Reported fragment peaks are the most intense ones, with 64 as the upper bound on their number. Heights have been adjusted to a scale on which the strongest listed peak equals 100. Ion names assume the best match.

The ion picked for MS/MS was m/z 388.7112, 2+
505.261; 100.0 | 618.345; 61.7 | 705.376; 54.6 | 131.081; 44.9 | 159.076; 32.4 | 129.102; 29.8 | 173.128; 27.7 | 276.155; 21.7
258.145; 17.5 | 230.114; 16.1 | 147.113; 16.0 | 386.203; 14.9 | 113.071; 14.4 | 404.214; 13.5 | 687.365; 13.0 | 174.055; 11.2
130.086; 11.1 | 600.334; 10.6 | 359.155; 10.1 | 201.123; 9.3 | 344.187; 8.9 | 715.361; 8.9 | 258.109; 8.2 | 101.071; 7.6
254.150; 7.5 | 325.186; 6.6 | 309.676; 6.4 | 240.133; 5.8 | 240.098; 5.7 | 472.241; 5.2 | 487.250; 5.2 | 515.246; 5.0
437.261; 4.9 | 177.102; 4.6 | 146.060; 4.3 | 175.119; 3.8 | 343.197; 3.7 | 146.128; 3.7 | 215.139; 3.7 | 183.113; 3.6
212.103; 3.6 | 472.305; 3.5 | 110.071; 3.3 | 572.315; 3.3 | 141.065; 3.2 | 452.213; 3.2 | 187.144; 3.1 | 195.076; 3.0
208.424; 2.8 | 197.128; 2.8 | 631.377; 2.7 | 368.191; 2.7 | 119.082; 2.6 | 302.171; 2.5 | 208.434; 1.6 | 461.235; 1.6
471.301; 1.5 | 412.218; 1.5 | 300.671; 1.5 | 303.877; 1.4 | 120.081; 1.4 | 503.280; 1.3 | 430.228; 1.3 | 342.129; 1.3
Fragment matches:
| m/z | ion |
|---|---|
| 147.113 | y1 |
| 276.155 | y2 |
| 404.214 | y3 |
| 505.261 | y4 |
| 618.345 | y5 |
| 309.676 | y5++ |
| 705.376 | y6 |
| 159.076 | b2 |
| 129.102 | y1-H2O |
| 130.086 | y1-NH3 |
| 258.145 | y2-H2O |
| 386.203 | y3-H2O |
| 487.250 | y4-H2O |
| 600.334 | y5-H2O |
| 300.671 | y5-H2O++ |
| 687.365 | y6-H2O |
| 344.187 | y6-H2O++ |
| 141.065 | b2-H2O |
| 254.150 | b3-H2O |
| 131.081 | a2 |
| 173.128 | int. SL-CO |
| 183.113 | int. SL-H2O |
| 187.144 | int. LT-CO |
| 197.128 | int. LT-H2O |
| 201.123 | int. SL |
| 212.103 | int. TQ-H2O |
| 215.139 | int. LT |
| 230.114 | int. TQ |
| 240.098 | int. QE-H2O |
| 258.109 | int. QE |
| 302.171 | int. SLT |
| 325.186 | int. LTQ-H2O |
| 343.197 | int. LTQ |
| 359.155 | int. TQE |
| 430.228 | int. SLTQ |
| 472.241 | int. LTQE |
| 101.071 | imm. Q |
Possible peptides:
1. ASLTQEK [0.99]
Modified residues: none
Taxon: Homo sapiens
Residues whose order the peaks leave open: none

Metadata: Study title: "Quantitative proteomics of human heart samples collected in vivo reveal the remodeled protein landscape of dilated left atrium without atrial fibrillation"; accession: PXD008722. Derived from Homo sapiens. Recorded for this sample: material: right atrium biopsy; clinical group: mitral valve regurgitation; fraction: 6. Protease for the digest: trypsin. Mass spectrometer: Q Exactive. Fragmentation method: HCD.